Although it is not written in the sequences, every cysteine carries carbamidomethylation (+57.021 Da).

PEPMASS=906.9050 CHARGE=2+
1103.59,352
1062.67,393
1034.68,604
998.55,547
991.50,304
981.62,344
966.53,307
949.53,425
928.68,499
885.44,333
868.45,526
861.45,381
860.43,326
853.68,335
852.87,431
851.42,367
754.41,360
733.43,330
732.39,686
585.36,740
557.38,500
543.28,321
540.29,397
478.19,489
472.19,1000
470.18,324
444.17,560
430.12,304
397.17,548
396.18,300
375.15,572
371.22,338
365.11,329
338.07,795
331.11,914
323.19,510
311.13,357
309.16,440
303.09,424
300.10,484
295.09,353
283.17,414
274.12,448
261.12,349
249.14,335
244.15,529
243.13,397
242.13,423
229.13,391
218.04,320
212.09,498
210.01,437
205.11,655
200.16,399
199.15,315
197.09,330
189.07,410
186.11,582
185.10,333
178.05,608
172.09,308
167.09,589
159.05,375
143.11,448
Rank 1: GGGQNPPNYLFCGLFGD - about even, 50%
Fragment ions:
1103.59,352 (?)
1062.67,393 (?)
1034.68,604 (?)
998.55,547 (b10)
991.50,304 (?)
981.62,344 (?)
966.53,307 (?)
949.53,425 (?)
928.68,499 (y8)
885.44,333 (b9)
868.45,526 (?)
861.45,381 (?)
860.43,326 (?)
853.68,335 (?)
852.87,431 (?)
851.42,367 (?)
754.41,360 (?)
733.43,330 (?)
732.39,686 (?)
585.36,740 (?)
557.38,500 (?)
543.28,321 (?)
540.29,397 (?)
478.19,489 (?)
472.19,1000 (?)
470.18,324 (?)
444.17,560 (?)
430.12,304 (?)
397.17,548 (?)
396.18,300 (b5-H2O)
375.15,572 (?)
371.22,338 (?)
365.11,329 (?)
338.07,795 (y3)
331.11,914 (?)
323.19,510 (?)
311.13,357 (?)
309.16,440 (?)
303.09,424 (?)
300.10,484 (b4)
295.09,353 (?)
283.17,414 (?)
274.12,448 (?)
261.12,349 (?)
249.14,335 (?)
244.15,529 (?)
243.13,397 (?)
242.13,423 (?)
229.13,391 (?)
218.04,320 (?)
212.09,498 (?)
210.01,437 (?)
205.11,655 (?)
200.16,399 (?)
199.15,315 (?)
197.09,330 (?)
189.07,410 (?)
186.11,582 (?)
185.10,333 (?)
178.05,608 (?)
172.09,308 (b3)
167.09,589 (?)
159.05,375 (?)
143.11,448 (?)

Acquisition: Proteins were cut into peptides with trypsin. Fragmented using HCD. Fragments were measured at unit resolution, so match them within 0.5 m/z.